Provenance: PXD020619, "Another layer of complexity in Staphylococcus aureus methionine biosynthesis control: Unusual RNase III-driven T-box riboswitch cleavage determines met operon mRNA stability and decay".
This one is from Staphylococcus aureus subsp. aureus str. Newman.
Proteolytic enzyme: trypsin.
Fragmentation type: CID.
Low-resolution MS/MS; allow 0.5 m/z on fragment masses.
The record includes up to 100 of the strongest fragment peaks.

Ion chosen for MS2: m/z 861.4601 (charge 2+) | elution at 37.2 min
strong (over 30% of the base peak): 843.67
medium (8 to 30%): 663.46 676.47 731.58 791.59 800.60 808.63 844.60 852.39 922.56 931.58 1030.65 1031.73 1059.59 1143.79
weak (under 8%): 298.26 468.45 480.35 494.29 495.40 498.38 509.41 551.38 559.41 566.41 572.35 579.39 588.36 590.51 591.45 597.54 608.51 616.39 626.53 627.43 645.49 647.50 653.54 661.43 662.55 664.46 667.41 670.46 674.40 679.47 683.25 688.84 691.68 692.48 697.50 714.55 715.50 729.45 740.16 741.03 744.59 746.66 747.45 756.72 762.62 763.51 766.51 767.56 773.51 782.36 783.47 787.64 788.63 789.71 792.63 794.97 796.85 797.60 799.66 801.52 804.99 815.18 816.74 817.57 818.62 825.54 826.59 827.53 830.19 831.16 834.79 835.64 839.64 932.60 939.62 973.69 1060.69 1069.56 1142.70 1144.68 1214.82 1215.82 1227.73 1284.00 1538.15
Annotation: y6 663.46, b9 1059.59, y7 800.60, y9 1030.65, y8 931.58, prec-H2O++ 852.39, y10 1143.79, y12++ 676.47, b8 922.56, b7 791.59, y9 isotope 1031.73, y7 isotope 801.52, b6 692.48, y6-H2O 645.49, y4 495.40, b5 579.39, b6-H2O 674.40, y11 1214.82, b11 1227.73, y5 566.41, y8 isotope 932.60, a4 480.35, b9 isotope 1060.69, b7 isotope 792.63, y10 isotope 1144.68, b7-H2O 773.51, a5 551.38, y11 isotope 1215.82
Candidate sequences:
#1 LQEHAIVMHPAPVNR[+10.0083], probability 99%
Modifications: a heavy SILAC label on R15 | Chemical formula: C69[13C]6H122N20[15N]4O20S | Theoretical neutral mass: 1720.9071 Da | Error: -0.8 ppm | Intensity explained: 38% | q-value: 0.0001 | Species: Staphylococcus aureus | Residues the ladder does not order: L1-E3, P12-R15